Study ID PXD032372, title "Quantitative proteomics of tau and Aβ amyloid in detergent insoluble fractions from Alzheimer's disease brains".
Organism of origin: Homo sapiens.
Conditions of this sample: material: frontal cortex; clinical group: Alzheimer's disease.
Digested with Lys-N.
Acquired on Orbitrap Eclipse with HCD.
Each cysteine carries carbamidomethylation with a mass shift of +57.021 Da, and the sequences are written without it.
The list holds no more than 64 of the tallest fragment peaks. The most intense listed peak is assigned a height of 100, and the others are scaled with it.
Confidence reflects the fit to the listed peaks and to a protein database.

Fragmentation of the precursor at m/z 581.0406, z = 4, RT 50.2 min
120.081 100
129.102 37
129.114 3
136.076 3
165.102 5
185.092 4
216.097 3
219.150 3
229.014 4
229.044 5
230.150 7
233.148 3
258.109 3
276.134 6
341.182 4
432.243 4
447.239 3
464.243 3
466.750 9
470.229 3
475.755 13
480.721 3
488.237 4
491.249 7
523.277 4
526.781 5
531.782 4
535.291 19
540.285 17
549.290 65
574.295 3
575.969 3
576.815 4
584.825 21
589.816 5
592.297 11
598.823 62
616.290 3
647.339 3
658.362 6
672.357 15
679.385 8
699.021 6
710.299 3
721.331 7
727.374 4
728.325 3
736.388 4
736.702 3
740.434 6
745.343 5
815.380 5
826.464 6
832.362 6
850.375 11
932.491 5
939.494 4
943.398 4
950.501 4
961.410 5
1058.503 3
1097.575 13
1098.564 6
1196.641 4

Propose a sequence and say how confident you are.
KERPPAPSSFVFQEETKEQS
Confidence: very strong

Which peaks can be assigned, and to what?
120.081 is F immonium, 129.114 is R immonium, 185.092 is int. PS, 216.097 is y_2-H2O, 230.150 is a_2, 258.109 is int. QE, 276.134 is int. FQ, 432.243 is b_8(2+), 466.750 is b_9-H2O(2+), 475.755 is b_9(2+), 480.721 is y_8-H2O(2+), 488.237 is int. EETK, 491.249 is y_4, 540.285 is b_10-H2O(2+), 549.290 is b_10(2+), 589.816 is b_11-H2O(2+), 592.297 is y_5, 598.823 is b_11(2+), 672.357 is b_12(2+), 679.385 is b_6, 721.331 is y_6, 727.374 is b_13-H2O(2+), 736.388 is b_13(2+), 832.362 is y_7-H2O, 850.375 is y_7, 932.491 is b_9-H2O, 950.501 is b_9, 961.410 is y_8-NH3, 1097.575 is b_10, 1196.641 is b_11

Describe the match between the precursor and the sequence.
The expected m/z is 581.0407, making the error -0.1 ppm.

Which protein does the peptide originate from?
A-kinase anchor protein 12 (AKAP12, Q02952), residues 1218 to 1237.

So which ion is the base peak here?
The ion at m/z 120.081 is F immonium, corresponding to the immonium ion of phenylalanine.

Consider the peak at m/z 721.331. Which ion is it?
m/z 721.331 is assigned as y_6, that is, the last 6 residues (ETKEQS), charge 1+.